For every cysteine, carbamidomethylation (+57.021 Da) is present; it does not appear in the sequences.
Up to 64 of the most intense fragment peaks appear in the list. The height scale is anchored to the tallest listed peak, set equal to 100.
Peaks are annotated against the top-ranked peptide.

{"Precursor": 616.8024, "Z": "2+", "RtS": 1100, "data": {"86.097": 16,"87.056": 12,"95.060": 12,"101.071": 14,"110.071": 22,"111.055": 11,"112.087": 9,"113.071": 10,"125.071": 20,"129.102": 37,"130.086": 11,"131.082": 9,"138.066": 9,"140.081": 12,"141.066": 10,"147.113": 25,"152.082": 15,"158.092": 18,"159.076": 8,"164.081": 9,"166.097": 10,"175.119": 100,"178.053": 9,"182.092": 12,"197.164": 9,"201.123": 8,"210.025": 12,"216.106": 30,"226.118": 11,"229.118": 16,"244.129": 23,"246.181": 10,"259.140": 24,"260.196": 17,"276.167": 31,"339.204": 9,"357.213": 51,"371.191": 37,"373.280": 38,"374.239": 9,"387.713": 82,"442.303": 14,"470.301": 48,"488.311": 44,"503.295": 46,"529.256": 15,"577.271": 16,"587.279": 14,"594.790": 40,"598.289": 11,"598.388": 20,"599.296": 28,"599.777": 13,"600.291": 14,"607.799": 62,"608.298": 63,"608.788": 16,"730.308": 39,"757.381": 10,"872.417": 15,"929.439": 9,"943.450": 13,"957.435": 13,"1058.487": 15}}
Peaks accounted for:
86.097 → Imm-L/I
87.056 → Imm-N
112.087 → Imm-R-NH3
131.082 → a2
141.066 → b2-H2O
158.092 → y1-NH3
159.076 → b2
175.119 → y1
259.140 → y2-NH3
276.167 → y2
387.713 → y6++
503.295 → y4
529.256 → y9-NH3++
607.799 → parent-H2O++
608.298 → parent-NH3++
730.308 → b7
872.417 → y7-NH3
929.439 → a9
943.450 → y8-NH3
957.435 → b9
1058.487 → b10
Putative IDs: {"GTNADRDNLTR": "confident, 99%"}
Modified residues: none | Elemental formula: C47H81N19O20 | Theoretical neutral mass: 1231.5905 Da | Bonds covered: 5 of 10 | Species: Mus musculus | Neutral mass: 1231.590 Da | Order taken from the database: G1-T2, N3-D5, R6-D7, N8-L9

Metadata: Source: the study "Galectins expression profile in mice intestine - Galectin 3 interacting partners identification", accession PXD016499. The biological source of the sample is Mus musculus. Conditions of this sample: strain: C57BL/6; material: jejunum enterocytes. Peptides were generated by digestion with trypsin. Note that fragmentation was by HCD.